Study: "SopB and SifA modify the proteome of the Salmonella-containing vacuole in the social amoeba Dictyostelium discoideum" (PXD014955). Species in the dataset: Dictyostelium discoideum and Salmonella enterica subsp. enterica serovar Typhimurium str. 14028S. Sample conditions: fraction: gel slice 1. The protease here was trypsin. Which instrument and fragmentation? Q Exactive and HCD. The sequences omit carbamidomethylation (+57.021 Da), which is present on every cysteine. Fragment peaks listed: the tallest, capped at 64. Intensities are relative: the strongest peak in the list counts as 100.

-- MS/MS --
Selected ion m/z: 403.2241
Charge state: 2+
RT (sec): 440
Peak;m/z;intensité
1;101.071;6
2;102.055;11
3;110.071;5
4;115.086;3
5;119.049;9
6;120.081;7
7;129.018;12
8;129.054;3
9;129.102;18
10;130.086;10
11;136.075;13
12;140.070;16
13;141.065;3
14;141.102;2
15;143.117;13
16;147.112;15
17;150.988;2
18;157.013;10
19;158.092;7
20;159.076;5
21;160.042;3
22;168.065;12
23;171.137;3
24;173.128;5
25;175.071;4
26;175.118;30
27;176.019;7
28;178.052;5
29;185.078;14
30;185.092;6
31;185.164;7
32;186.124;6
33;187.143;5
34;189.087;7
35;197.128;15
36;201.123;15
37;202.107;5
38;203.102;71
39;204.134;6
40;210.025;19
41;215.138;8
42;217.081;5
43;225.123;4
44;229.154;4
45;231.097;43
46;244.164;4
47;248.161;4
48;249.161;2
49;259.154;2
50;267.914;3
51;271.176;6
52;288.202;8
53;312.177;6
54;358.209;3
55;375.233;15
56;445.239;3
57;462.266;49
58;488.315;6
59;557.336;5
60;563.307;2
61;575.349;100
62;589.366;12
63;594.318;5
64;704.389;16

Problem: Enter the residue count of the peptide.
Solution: 7 residues long.

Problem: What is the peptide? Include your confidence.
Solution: TELSSLR - 99%

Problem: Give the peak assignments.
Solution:
* 175.118 = y1
* 288.202 = y2
* 375.233 = y3
* 462.266 = y4
* 575.349 = y5
* 704.389 = y6
* 231.097 = b2
* 158.092 = y1-NH3
* 271.176 = y2-NH3
* 358.209 = y3-NH3
* 445.239 = y4-NH3
* 557.336 = y5-H2O
* 203.102 = a2
* 173.128 = LS-CO internal
* 175.071 = SS internal
* 201.123 = LS internal
* 102.055 = E immonium

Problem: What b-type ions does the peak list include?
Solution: b2.